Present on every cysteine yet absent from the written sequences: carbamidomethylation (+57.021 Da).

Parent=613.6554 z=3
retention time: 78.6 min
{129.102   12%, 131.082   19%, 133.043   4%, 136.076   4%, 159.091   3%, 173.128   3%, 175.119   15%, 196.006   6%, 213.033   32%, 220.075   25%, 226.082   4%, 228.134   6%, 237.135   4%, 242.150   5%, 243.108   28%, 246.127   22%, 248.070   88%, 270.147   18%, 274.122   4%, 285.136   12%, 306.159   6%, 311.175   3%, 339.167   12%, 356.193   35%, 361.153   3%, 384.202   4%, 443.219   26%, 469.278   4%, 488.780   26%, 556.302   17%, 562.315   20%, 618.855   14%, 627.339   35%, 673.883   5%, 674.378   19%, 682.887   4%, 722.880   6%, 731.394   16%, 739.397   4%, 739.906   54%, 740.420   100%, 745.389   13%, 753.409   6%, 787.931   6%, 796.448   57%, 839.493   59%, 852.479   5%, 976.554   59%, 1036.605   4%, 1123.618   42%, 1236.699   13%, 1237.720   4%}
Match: SCLNQLFHVLALHMR
Chance of being right: 0.99
Alternative assignments: -
Modified residues: only the fixed ones
Chemical formula: C81H131N25O20S2
Precursor error: +0.0 ppm
Bond coverage: 13 of 14
Observed mass: 1837.944 Da
Peaks accounted for:
{129.102   12% = ?, 131.082   19% = ?, 133.043   4% = imm. C(cam), 136.076   4% = ?, 159.091   3% = ?, 173.128   3% = ?, 175.119   15% = y1, 196.006   6% = ?, 213.033   32% = ?, 220.075   25% = a2, 226.082   4% = ?, 228.134   6% = int(LN), 237.135   4% = int(HV), 242.150   5% = int(QL), 243.108   28% = int(NQ), 246.127   22% = int(CL-CO), 248.070   88% = b2, 270.147   18% = ?, 274.122   4% = int(CL), 285.136   12% = int(FH), 306.159   6% = y2, 311.175   3% = ?, 339.167   12% = ?, 356.193   35% = int(LNQ), 361.153   3% = b3, 384.202   4% = int(FHV), 443.219   26% = y3, 469.278   4% = int(LNQL), 488.780   26% = y8 2+, 556.302   17% = y4, 562.315   20% = y9 2+, 618.855   14% = y10 2+, 627.339   35% = y5, 673.883   5% = ?, 674.378   19% = y11-NH3 2+, 682.887   4% = y11 2+, 722.880   6% = ?, 731.394   16% = y12-NH3 2+, 739.397   4% = ?, 739.906   54% = y12 2+, 740.420   100% = y6, 745.389   13% = ?, 753.409   6% = ?, 787.931   6% = y13-NH3 2+, 796.448   57% = y13 2+, 839.493   59% = y7, 852.479   5% = ?, 976.554   59% = y8, 1036.605   4% = ?, 1123.618   42% = y9, 1236.699   13% = y10, 1237.720   4% = ?}

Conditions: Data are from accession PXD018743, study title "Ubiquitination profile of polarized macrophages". Species of origin: Mus musculus. The study profiles protein ubiquitination in mouse macrophages polarized by different stimuli. Macrophages treated with PBS (control), LPS (pro-inflammatory) or IL-4 (alternative stimulation) were subjected to ubiquitin-remnant (K-ε-GG) peptide enrichment and label-free LC-MS/MS, one run per condition. Conditions of this sample: material: macrophages; treatment: lipopolysaccharide; extract: K-ε-GG ubiquitin remnant peptide enrichment. For digestion, trypsin was used. Fragmentation by HCD; spectra measured on Q Exactive.